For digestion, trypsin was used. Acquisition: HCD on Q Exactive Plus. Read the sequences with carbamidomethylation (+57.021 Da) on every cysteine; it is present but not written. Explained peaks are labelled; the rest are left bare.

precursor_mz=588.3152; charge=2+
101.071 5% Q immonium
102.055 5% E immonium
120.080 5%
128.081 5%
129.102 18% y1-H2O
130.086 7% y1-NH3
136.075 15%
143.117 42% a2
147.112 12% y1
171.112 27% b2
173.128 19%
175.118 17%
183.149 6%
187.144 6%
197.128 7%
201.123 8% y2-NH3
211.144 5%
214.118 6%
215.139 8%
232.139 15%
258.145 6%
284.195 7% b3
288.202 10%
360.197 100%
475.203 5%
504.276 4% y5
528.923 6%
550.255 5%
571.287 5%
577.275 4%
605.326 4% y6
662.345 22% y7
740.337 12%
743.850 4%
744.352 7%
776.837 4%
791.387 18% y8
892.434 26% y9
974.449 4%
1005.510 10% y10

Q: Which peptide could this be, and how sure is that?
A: GILTEGTSQAAK 99%

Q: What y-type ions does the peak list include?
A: y1, y5, y6, y7, y8, y9 and y10.

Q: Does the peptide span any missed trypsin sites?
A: None present.

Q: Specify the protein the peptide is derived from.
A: Clp R domain-containing protein (AXG93_1467s1190, A0A176WK36), residues 137 to 148.